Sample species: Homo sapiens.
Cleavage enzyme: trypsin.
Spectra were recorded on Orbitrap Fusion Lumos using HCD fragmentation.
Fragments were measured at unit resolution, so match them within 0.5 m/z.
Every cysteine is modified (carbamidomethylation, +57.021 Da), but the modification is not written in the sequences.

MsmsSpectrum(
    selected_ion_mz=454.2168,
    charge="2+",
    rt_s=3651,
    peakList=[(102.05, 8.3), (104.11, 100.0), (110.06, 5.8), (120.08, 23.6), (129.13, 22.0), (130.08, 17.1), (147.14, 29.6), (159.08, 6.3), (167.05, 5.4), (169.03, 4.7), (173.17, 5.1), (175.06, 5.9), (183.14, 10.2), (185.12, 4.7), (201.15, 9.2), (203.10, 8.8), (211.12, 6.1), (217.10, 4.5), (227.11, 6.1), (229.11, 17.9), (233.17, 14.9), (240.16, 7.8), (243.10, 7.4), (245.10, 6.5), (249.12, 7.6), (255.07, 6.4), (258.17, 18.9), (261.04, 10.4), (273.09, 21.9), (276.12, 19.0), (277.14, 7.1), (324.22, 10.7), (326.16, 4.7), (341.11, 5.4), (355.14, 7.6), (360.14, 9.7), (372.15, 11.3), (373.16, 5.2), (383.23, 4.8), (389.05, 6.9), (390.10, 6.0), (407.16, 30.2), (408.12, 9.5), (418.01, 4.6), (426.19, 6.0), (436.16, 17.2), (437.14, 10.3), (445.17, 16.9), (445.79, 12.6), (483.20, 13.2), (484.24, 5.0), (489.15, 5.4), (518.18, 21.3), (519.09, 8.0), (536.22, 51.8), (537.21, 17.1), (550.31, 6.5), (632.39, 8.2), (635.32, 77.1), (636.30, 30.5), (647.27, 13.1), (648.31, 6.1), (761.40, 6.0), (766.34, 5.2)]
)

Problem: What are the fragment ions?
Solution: y1 147.14; y2 276.12; y3 407.16; y4 536.22; y5 635.32; y6 766.34; b2 273.09; b3 372.15; b5 632.39; b6 761.40; y1-H2O 129.13; y2-H2O 258.17; y4-H2O 518.18; b2-H2O 255.07; b4-H2O 483.20; a2 245.10; prec-H2O++ 445.17; immonium M 104.11; y3 iso1 408.12; b4-H2O iso1 484.24; y4 iso1 537.21; y5 iso1 636.30

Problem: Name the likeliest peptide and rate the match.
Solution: [Formyl]-LMVEMEK (fairly high)

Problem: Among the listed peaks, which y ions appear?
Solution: y1, y2, y3, y4, y5 and y6.

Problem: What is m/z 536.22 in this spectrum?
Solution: That's y4 at m/z 536.22, in other words the last 4 residues (EMEK), charge 1+.

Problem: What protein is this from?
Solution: Creatine kinase M-type (CKM, P06732), residues 359 to 365.

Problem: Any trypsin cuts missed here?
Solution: No missed cleavages.